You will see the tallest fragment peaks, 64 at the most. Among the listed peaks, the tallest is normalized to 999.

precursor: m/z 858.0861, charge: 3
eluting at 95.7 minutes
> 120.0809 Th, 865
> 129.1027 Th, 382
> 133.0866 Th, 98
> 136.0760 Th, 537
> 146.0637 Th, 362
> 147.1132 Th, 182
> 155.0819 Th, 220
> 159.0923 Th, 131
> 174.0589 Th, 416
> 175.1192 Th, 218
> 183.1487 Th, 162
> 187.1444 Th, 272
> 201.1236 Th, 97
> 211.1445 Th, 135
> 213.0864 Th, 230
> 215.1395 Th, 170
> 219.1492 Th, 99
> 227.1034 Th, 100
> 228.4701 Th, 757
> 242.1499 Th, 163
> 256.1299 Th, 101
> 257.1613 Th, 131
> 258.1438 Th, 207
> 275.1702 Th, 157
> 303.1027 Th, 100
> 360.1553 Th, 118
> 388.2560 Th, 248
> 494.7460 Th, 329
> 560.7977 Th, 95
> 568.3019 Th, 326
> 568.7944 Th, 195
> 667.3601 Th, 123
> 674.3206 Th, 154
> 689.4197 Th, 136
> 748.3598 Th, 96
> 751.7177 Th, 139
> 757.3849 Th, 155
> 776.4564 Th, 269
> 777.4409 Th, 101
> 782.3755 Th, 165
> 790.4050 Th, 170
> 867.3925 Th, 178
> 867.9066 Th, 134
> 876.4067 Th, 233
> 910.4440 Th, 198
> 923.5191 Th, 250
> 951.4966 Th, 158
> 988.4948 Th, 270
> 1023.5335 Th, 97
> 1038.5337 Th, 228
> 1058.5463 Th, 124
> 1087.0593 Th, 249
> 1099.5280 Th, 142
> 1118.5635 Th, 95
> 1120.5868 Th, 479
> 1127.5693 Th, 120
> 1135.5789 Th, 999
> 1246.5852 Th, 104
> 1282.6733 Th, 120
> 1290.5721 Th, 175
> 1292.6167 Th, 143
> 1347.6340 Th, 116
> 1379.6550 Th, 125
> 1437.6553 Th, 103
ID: (+42.01)-MEPGTNSFRVEFPDFSSTILQK, probability 0.99
Molecular formula: C115H174N28O37S
Calculated mass: 2571.2315 Da
Intensity explained: 55%
Bonds covered: 13 of 21
Protein match: Zinc finger and BTB domain-containing protein 43 (ZBTB43, O43298)
Protein positions: 1-22
Organism: Homo sapiens
Observed mass: 2571.236 Da
Marked peaks:
y10: 1135.5789
imm F: 120.0809
b1: 174.0589
y1-H2O: 129.1027
a1: 146.0637
y10^2+: 568.3019
internal TI-CO: 187.1444
y7: 776.4564
y8: 923.5191
y19^2+: 1087.0593
y3: 388.2560
internal PD: 213.0864
y9: 1038.5337
internal PG: 155.0819
y2-NH3: 258.1438
y1: 147.1132
b11: 1290.5721
internal TI: 215.1395
internal LQ: 242.1499
y2: 275.1702
y20^3+: 757.3849
y6: 689.4197
y2-H2O: 257.1613
y18^2+: 1058.5463
y11: 1282.6733
internal FPD: 360.1553
b12: 1437.6553
internal PGT: 256.1299
b2: 303.1027
internal EP: 227.1034
y10-NH3: 1118.5635

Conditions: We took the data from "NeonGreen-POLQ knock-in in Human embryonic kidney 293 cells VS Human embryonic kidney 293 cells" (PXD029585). This sample is of Homo sapiens origin. Sample conditions: strain: HEK-293T; material: nuclear extract; extract: mNeonGreen-Trap immunoprecipitation. Proteins were cut into peptides with trypsin. Acquired on Orbitrap Exploris 480 with HCD.